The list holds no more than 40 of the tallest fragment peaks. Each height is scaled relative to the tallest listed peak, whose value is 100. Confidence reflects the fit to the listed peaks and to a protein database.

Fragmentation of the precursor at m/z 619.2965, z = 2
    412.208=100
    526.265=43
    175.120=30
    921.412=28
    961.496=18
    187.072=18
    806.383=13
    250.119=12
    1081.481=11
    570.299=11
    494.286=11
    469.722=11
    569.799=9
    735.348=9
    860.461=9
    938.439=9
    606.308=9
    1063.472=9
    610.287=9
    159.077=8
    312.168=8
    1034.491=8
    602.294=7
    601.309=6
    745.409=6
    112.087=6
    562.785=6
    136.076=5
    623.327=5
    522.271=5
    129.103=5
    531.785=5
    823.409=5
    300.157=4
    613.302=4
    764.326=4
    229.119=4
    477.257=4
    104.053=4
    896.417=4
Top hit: GEIDAEEYRR - confident, 99%
Precursor error: +4.0 ppm
Explained intensity: 72%
Bonds covered: 6 of 9
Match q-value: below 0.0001
Protein: SHOCT domain protein (DEACI_1590, A0A8S0Y357)
Position in protein: 75-84
Protein's organism: Acididesulfobacillus acetoxydans
Neutral mass: 1236.578 Da
Order not shown by the fragments: G1-E2, A5-E6, Y8-R9
Fragment assignments:
* 112.09 = R-17 immonium
* 136.08 = Y immonium
* 159.08 = a2
* 175.12 = y1
* 187.07 = b2
* 229.12 = internal-ID
* 300.16 = b3
* 412.21 = y6^2
* 469.72 = y7^2
* 477.26 = y3-17
* 494.29 = y3
* 526.27 = y8^2
* 606.31 = y4-17
* 610.29 = precursor-18^2
* 623.33 = y4
* 735.35 = y5-17
* 806.38 = y6-17
* 823.41 = y6
* 921.41 = y7-17
* 938.44 = y7
* 1034.49 = y8-17
* 1063.47 = b9

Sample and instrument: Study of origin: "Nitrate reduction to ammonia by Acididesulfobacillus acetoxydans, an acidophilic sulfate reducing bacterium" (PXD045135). Derived from Acididesulfobacillus acetoxydans. Protein digestion was performed with trypsin. Spectra from Orbitrap Exploris 480, fragmentation method HCD.